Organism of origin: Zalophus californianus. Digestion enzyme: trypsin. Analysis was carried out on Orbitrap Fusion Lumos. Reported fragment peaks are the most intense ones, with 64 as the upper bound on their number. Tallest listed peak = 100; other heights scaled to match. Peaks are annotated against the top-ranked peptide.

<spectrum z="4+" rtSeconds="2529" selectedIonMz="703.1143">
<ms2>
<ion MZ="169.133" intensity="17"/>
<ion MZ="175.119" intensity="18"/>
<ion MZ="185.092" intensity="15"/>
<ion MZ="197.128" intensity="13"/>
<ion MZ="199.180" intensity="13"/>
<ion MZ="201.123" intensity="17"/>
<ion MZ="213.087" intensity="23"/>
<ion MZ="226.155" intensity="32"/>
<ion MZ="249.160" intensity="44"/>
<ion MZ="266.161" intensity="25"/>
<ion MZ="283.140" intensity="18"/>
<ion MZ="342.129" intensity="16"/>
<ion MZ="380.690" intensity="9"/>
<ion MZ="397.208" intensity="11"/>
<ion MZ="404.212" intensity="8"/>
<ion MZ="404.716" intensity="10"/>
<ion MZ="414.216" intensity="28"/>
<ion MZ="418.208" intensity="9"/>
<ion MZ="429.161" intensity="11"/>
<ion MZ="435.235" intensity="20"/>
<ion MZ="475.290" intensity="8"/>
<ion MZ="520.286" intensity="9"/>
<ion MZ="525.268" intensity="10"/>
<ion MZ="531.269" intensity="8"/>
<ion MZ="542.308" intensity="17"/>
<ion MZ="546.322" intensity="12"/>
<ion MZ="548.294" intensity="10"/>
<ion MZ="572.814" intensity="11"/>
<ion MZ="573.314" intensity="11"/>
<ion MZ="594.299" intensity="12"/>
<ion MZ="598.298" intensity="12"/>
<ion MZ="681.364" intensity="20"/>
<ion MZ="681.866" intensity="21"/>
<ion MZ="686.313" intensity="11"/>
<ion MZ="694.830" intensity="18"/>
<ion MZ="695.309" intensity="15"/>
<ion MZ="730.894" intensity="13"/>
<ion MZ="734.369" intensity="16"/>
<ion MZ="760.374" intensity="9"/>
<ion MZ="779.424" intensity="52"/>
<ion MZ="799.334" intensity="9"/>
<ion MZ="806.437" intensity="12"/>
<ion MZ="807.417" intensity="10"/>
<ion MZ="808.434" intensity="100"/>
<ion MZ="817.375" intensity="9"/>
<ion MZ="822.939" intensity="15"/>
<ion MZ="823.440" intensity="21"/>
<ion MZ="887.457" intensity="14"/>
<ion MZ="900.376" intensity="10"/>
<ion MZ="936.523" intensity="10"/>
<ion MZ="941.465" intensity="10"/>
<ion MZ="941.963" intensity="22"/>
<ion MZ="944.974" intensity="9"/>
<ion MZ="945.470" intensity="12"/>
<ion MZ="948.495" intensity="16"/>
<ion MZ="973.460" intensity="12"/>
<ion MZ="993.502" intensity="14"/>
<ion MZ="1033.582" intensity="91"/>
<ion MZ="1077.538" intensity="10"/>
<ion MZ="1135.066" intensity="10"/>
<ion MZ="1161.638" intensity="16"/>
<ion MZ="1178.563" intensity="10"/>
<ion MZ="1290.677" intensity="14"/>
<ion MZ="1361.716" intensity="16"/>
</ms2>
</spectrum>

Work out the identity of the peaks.
internal-PV-CO (169.133), y1 (175.119), internal-SP (185.092), internal-PV (197.128), internal-PD (213.087), internal-KP (226.155), a2 (249.160), internal-HK (266.161), internal-PAN (283.140), internal-PDE (342.129), internal-PVAE (397.208), b7-NH3^2 (404.212), y6^2 (404.716), b3 (414.216), b11^3 (418.208), internal-PDES (429.161), y3 (435.235), internal-PVAEQ (525.268), b4 (542.308), y9-NH3^2 (572.814), y9-NH3^2 isotope (573.314), y4 (598.298), y11^2 (681.364), y11^2 isotope (681.866), y12^2 (730.894), b14^2 (760.374), y13^2 (779.424), b7-H2O (806.437), b7-NH3 (807.417), y6 (808.434), y14^2 (822.939), y14^2 isotope (823.440), y15^2 (887.457), y7 (936.523), y16^2 (944.974), y16^2 isotope (945.470), y17^2 (993.502), y8 (1033.582), y19-NH3^2 (1077.538), y9 (1161.638), y10 (1290.677), y11 (1361.716)

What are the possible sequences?
YIHKPANPDESPVAEQPKPLYPYR, probability 0.99

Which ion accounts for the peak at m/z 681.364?
m/z 681.364 is y11^2: the last 11 residues (AEQPKPLYPYR), charge 2+.